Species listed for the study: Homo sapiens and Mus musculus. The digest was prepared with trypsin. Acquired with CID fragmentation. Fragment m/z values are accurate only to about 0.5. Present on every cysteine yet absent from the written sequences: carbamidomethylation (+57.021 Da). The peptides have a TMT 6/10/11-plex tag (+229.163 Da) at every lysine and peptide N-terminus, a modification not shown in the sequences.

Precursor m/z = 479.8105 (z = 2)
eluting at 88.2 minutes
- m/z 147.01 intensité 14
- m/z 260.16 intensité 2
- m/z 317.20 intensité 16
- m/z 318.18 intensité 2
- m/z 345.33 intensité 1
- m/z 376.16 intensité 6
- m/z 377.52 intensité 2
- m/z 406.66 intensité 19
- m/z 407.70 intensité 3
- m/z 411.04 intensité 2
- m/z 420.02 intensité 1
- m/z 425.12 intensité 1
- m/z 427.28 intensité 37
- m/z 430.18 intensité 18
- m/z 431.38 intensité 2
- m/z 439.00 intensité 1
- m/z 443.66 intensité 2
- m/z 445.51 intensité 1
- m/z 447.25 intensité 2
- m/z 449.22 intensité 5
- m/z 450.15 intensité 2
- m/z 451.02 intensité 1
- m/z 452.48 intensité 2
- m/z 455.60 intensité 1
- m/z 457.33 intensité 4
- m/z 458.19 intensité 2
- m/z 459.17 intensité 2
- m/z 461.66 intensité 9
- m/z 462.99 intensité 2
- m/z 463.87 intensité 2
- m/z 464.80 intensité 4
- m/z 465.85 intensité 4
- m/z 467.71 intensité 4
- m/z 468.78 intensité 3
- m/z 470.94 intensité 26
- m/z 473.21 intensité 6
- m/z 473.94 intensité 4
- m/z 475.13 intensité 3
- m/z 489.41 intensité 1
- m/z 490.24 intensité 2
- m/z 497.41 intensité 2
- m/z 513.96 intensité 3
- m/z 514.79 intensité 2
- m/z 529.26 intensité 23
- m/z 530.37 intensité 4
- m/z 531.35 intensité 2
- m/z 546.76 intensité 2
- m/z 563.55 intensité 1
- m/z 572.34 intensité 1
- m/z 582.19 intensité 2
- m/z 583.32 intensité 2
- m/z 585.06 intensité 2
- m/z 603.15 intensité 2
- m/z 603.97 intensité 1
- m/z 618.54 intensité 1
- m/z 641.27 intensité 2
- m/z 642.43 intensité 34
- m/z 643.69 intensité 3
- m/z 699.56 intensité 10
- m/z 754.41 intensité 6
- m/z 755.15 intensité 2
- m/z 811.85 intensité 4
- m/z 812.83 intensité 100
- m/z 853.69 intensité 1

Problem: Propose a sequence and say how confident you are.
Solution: {"SLVIGLQ": "90%"}

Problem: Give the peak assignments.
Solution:
m/z 812.83: b6
m/z 642.43: y6
m/z 470.94: precursor-H2O++
m/z 529.26: b3 or y5
m/z 430.18: b2 or y4
m/z 317.20: y3 or b1
m/z 147.01: y1
m/z 699.56: b5

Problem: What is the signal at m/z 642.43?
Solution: The m/z 642.43 peak is y6, meaning the last 6 residues (LVIGLQ), charge 1+.

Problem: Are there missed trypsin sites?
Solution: No missed cleavages.

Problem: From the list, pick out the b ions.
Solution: b5 and b6.

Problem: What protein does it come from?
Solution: Meiosis inhibitor protein 1 (MEI1, Q5TIA1, Homo sapiens), residues 1104 to 1110; it is shared, with other genes numbering 4.